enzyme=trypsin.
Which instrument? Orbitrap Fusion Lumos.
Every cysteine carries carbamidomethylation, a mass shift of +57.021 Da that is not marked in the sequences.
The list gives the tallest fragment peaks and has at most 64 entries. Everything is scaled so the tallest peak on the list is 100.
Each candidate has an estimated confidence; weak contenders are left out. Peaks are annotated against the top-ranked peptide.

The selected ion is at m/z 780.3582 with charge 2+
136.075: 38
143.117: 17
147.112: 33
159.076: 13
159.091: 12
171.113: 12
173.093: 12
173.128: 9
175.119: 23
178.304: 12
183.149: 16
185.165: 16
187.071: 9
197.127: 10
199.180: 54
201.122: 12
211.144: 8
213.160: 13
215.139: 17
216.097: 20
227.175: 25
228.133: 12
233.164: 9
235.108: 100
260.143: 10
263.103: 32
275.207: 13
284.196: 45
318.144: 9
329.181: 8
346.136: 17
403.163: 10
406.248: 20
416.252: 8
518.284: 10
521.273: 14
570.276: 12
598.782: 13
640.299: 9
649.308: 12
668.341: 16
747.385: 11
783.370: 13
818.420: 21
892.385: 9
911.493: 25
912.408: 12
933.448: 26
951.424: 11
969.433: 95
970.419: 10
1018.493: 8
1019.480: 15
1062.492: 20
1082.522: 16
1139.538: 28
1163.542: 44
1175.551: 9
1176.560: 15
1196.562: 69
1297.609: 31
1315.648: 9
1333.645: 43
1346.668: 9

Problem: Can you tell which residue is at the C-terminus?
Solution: Lysine (K).

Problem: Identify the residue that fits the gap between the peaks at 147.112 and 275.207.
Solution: The two peaks differ by 128.095; this matches lysine (K), residue mass 128.095.

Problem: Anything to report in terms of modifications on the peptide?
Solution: Nope.

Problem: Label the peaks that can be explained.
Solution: y1 at 147.112 | y2 at 275.207 | y3 at 406.248 | y4 at 521.273 | y5 at 668.341 | y6 at 783.370 | y7 at 912.408 | y8 at 969.433 | y9 at 1082.522 | y10 at 1139.538 | y10^2 at 570.276 | y11 at 1196.562 | y11^2 at 598.782 | y12 at 1297.609 | y12^2 at 649.308 | b2 at 263.103 | y8-18 at 951.424 | y12-18^2 at 640.299 | b3-18 at 346.136 | b4-18 at 403.163 | a2 at 235.108 | internal GL-28 at 143.117 | internal TG at 159.076 | internal GL at 171.113 | internal GE at 187.071 | internal TGG at 216.097 | internal GGL at 228.133 | internal MK at 260.143 | internal TGGL at 329.181

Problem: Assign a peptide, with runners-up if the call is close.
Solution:
- DFTGGLGEDFDMKK [firm, 99%]

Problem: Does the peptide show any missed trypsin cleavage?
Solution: 1 left uncut: after K13.

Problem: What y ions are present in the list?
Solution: y1, y2, y3, y4, y5, y6, y7, y8, y9, y10, y11 and y12.